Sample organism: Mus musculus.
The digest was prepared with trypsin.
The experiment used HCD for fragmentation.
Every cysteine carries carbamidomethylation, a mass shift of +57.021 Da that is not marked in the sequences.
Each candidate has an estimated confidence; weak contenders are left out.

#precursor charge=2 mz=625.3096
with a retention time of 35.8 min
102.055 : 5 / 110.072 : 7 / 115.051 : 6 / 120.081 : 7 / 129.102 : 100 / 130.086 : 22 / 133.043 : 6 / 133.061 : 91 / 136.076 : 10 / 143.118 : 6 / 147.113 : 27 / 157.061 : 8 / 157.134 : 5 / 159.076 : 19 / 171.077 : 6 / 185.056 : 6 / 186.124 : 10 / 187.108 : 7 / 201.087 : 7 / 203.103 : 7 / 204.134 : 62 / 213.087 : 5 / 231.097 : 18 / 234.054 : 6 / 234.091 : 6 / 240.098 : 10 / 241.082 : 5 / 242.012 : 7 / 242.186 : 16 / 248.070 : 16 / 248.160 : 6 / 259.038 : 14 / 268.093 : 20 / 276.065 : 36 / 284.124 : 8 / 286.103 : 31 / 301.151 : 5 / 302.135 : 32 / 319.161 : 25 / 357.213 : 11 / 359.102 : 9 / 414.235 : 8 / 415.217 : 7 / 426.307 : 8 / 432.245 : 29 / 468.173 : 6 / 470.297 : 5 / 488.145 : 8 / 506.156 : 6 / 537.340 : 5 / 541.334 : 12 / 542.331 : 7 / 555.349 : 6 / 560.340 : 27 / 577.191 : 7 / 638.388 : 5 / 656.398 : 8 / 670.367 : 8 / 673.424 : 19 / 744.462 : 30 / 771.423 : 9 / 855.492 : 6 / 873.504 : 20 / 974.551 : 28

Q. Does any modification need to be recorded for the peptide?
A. No, none to report.

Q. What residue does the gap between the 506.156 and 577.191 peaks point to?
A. A gap of 71.035 fits alanine (A), residue mass 71.037.

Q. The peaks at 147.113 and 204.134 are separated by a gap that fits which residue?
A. Between the peaks lies a gap of 57.021, matching glycine (G), for which the residue mass is 57.021.

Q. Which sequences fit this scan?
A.
1. DCTEALKLDGK: 0.99

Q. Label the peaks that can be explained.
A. {"y1+": 147.113, "y2+": 204.134, "y3+": 319.161, "y4+": 432.245, "y5+": 560.340, "y6+": 673.424, "y7+": 744.462, "y8+": 873.504, "y9+": 974.551, "b2+": 276.065, "b4+": 506.156, "b5+": 577.191, "y1-H2O+": 129.102, "y1-NH3+": 130.086, "y2-H2O+": 186.124, "y2-NH3+": 187.108, "y3-H2O+": 301.151, "y3-NH3+": 302.135, "y4-H2O+": 414.235, "y4-NH3+": 415.217, "y5-H2O+": 542.331, "y6-NH3+": 656.398, "y8-H2O+": 855.492, "b3-H2O+": 359.102, "b4-H2O+": 488.145, "a2+": 248.070, "EA internal": 201.087, "TE-CO internal": 203.103, "TE-H2O internal": 213.087, "TE internal": 231.097, "LK internal": 242.186, "KLD internal": 357.213, "ALKL internal": 426.307, "LKLD internal": 470.297, "imm E": 102.055, "imm C(cam)": 133.043}

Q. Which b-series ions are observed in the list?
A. b2, b4 and b5.

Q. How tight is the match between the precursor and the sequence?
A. The theoretical value, m/z 625.3083, yields a relative error of +2.1 ppm.